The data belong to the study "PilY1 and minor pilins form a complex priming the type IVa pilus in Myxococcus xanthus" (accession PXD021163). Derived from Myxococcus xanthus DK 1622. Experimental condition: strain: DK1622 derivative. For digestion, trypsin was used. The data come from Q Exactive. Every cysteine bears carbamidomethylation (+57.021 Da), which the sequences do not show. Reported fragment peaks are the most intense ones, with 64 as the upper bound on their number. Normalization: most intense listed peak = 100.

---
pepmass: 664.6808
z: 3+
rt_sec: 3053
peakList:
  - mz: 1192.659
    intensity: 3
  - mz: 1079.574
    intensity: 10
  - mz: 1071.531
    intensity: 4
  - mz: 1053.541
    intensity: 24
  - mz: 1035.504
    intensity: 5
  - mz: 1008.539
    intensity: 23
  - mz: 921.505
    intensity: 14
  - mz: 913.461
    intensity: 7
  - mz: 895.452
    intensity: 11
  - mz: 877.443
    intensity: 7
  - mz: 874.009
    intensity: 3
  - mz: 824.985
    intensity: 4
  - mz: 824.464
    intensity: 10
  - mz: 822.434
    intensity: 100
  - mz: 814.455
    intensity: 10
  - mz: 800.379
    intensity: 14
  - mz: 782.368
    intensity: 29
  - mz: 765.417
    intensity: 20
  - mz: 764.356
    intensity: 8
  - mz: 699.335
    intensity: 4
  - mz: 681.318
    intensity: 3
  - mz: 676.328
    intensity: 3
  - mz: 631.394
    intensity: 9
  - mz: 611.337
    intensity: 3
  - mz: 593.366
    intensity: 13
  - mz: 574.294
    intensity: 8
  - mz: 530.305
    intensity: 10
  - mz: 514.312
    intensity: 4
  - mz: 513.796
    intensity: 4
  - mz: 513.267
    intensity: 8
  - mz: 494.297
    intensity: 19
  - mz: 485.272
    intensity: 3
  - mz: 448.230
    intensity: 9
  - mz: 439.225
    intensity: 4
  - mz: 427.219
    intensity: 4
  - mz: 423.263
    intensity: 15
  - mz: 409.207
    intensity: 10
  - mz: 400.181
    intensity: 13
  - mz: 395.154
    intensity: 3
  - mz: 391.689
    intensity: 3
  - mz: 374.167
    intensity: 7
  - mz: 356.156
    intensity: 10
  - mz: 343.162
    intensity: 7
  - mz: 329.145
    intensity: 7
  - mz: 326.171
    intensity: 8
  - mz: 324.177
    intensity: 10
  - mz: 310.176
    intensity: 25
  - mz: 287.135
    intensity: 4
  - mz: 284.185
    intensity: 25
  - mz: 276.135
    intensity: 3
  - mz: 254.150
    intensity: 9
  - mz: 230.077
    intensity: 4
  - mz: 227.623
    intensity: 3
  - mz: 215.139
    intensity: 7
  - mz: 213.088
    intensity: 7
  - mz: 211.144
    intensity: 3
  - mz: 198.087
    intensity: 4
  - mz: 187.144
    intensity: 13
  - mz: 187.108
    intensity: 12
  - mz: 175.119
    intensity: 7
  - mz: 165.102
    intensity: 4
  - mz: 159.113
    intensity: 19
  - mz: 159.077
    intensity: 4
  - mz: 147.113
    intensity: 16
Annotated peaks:
147.113	y1
310.176	y2
423.263	y3
494.297	y4
593.366	y5
765.417	y7
822.434	y8
921.505	y9
1008.539	y10
1079.574	y11
1192.659	y12
287.135	b4
374.167	b5
699.335	b8
800.379	b9
913.461	b10
1071.531	b12
356.156	b5-H2O
681.318	b8-H2O
782.368	b9-H2O
895.452	b10-H2O
159.077	internal GT
159.113	internal SV-CO
187.108	internal SV
187.144	internal LT-CO
213.088	internal PD
215.139	internal LT
230.077	internal GGD
326.171	internal PDL
329.145	internal VGGD
343.162	internal GTSP
427.219	internal PDLT
611.337	internal PDLTLA
Top hit: AGGTSPDLTLASVGGDVALYK, 99%
Calculated mass: 1991.0211 Da
Precursor mass error: -0.3 ppm
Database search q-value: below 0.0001
Taxon: Myxococcus xanthus
Precursor neutral mass: 1991.021 Da